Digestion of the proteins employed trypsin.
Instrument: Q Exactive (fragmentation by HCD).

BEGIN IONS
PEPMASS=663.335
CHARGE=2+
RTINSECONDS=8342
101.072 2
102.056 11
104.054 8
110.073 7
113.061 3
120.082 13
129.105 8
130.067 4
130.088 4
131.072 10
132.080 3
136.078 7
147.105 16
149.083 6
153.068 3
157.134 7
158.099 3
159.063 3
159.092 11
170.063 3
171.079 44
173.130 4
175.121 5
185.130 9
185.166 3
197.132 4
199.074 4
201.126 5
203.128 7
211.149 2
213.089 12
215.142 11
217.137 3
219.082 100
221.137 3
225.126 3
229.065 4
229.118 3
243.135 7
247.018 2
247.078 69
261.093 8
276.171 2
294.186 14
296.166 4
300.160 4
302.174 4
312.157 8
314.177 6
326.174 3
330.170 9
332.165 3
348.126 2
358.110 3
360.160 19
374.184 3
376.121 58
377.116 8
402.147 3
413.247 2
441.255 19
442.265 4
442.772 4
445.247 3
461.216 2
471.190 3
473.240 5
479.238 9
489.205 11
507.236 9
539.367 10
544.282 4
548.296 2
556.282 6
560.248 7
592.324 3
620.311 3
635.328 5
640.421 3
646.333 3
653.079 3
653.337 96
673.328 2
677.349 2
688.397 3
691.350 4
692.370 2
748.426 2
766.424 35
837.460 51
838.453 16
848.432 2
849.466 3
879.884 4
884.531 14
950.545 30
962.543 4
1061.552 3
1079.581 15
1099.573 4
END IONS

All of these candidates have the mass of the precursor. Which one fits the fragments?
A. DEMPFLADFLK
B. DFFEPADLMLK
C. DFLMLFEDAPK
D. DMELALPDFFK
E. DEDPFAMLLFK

D fits best. Counting the matched b and y ions gives 2 for A, 0 for B, 2 for C, 13 for D and 1 for E.

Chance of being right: 0.99
Peak identities: y2 at 294.186, y3 at 441.255, y4 at 556.282, y5 at 653.337, y6 at 766.424, y7 at 837.460, y8 at 950.545, y9 at 1079.581, b2 at 247.078, b3 at 376.121, b4 at 489.205, b5 at 560.248, b6 at 673.328, y1-18 at 129.105, y1-17 at 130.088, y2-18 at 276.171, y5-18 at 635.328, b2-18 at 229.065, b3-18 at 358.110, b4-18 at 471.190, a2 at 219.082, a3 at 348.126, int LA-28 at 157.134, int LA at 185.130, int PD at 213.089, int EL-28 at 215.142, int EL-18 at 225.126, int EL at 243.135, int ME at 261.093, int ELA-18 at 296.166, int ELA at 314.177, int LPD at 326.174, int PDF at 360.160, immonium E at 102.056, immonium M at 104.054, immonium F at 120.082